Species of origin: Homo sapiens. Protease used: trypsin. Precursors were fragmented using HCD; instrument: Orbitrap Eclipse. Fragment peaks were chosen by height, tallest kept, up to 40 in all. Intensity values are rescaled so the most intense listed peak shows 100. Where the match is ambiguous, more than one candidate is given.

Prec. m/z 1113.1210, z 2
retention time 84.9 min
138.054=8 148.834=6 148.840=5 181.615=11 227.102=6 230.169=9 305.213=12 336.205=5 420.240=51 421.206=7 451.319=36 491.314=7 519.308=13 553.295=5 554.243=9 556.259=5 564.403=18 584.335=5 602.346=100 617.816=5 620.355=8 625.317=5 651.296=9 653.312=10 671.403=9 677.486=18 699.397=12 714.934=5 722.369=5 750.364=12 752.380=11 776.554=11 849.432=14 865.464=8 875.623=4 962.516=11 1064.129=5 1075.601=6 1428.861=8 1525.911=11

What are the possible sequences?
[TMTpro]-DVT[Phospho]PPPETEVVLIK[TMTpro] [99%]

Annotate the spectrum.
451.319 (y1), 564.403 (y2), 677.486 (y3), 776.554 (y4), 875.623 (y5), 1428.861 (y10), 714.934 (y10 2+), 1525.911 (y11), 420.240 (b1), 519.308 (b2), 602.346 (b3-H3PO4), 699.397 (b4-H3PO4), 491.314 (a2), 1064.129 (prec-H3PO4 2+), 227.102 (int(PE)), 421.206 (int(PPPE)), 554.243 (int(PPETE)), 556.259 (int(PETEV)), 651.296 (int(PPPETE)), 653.312 (int(PPETEV)), 305.213 (tag ion)

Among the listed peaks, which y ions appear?
y1, y2, y3, y4, y5, y10 and y11.

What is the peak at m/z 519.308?
The ion b2 gives the peak at m/z 519.308; it corresponds to the first 2 residues (DV), charge 1+.

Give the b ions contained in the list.
b1 and b2.

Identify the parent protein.
Microtubule-associated protein 4 (MAP4, P27816), residues 519 to 532.